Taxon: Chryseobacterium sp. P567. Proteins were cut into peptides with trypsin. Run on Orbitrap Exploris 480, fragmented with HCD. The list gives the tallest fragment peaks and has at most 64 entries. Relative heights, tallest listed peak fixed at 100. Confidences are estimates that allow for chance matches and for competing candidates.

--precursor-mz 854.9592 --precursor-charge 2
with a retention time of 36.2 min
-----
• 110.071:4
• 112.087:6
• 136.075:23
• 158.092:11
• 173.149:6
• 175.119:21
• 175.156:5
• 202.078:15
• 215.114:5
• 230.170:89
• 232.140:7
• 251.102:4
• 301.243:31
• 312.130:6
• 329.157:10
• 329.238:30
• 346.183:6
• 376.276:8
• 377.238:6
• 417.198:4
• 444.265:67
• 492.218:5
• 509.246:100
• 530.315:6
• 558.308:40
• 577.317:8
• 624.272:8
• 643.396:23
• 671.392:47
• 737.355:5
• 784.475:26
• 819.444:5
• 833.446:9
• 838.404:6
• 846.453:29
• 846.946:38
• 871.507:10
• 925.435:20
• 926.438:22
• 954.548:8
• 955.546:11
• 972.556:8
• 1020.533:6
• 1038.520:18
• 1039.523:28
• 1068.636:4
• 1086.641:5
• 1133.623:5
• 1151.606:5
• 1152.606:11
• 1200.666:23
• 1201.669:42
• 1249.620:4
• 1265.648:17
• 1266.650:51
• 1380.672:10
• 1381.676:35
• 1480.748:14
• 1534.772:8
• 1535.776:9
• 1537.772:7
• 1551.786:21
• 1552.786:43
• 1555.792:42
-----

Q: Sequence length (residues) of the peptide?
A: Its length is 13 residues.

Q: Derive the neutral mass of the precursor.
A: 1707.904 Da, found by subtracting 1.00728 from the m/z and multiplying the difference by 2.

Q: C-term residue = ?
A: Arginine, i.e. R.

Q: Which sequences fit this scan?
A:
1. [+229.1629]-VDNIISTIDYNGR (99%)

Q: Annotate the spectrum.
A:
112.087 → imm(R-17)
136.075 → imm(Y)
158.092 → y1-17
175.119 → y1
215.114 → y2-17
230.170 → tag ion
232.140 → y2
301.243 → a1
329.157 → y3-17
329.238 → b1
346.183 → y3
417.198 → internal STID
444.265 → b2
492.218 → y4-17
509.246 → y4
530.315 → a3
558.308 → b3
624.272 → y5
643.396 → a4
671.392 → b4
737.355 → y6
784.475 → b5
838.404 → y7
871.507 → b6
925.435 → y8
926.438 → y8+i
954.548 → b7-18
972.556 → b7
1038.520 → y9
1151.606 → y10
1200.666 → b9
1265.648 → y11
1380.672 → y12

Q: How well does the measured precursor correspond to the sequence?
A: The theoretical m/z is 854.9570, which gives an error of +2.6 ppm.

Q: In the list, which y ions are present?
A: y1, y2, y3, y4, y5, y6, y7, y8, y9, y10, y11 and y12.

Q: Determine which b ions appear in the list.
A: b1, b2, b3, b4, b5, b6, b7 and b9.

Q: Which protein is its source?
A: Transketolase (EG352_19990, A0A1Z3W8K2, Chryseobacterium indologenes), residues 170 to 182; the same sequence is also encoded elsewhere (other genes: 2).